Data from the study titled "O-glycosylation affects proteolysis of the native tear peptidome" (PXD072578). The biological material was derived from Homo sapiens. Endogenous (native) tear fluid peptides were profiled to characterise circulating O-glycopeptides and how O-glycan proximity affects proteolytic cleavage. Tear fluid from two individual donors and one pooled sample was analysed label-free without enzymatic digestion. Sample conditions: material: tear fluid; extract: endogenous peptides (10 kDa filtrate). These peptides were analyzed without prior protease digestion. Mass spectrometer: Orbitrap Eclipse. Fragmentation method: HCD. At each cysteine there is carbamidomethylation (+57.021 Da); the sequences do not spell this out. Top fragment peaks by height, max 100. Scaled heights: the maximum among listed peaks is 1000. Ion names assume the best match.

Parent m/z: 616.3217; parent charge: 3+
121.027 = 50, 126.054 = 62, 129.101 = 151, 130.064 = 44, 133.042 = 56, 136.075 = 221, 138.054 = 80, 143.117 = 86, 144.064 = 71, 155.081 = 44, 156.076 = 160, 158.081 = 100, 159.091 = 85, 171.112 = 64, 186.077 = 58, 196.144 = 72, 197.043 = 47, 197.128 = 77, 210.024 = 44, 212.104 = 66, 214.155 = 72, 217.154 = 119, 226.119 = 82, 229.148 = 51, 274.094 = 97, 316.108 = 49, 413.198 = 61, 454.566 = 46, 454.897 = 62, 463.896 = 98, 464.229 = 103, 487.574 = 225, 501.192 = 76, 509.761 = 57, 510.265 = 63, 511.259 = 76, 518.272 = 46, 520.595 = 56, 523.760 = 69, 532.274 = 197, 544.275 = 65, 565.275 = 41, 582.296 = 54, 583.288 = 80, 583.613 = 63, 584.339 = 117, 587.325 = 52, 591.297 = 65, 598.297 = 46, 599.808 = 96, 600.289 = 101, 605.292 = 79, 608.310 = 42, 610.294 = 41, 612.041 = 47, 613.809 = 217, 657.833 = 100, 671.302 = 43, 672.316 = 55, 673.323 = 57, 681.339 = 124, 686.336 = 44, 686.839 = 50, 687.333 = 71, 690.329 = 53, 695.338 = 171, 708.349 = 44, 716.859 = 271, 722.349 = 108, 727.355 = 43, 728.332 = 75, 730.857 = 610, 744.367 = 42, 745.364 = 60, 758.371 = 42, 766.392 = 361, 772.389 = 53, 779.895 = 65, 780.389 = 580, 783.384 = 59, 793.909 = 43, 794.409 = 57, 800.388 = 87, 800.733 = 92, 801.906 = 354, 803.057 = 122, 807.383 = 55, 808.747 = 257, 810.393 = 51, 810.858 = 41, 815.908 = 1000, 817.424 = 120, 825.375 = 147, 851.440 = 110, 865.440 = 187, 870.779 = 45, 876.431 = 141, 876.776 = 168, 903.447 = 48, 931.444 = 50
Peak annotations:
217.154  y2+ +VV
532.274  b9++
613.809  b10++ +Y
695.338  b11++ +Y
730.857  b12++ +A
780.389  b13++ +V
815.908  b14++ +A
865.440  b15++ +V
523.760  b9-NH3++
605.292  b10-NH3++
686.336  b11-H2O++
722.349  b12-NH3++
511.259  int. ERQP
136.075  imm. Y
686.839  b11-H2O++ isotope
Best match: GTERQPRTHYYAVAVV, 90%
PTMs: none
Precursor error: -2.9 ppm
Share of listed intensity explained: 34%
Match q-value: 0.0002
Organism: Homo sapiens
Measured neutral mass: 1845.943 Da
Order not fixed by the main ion series: G1-H9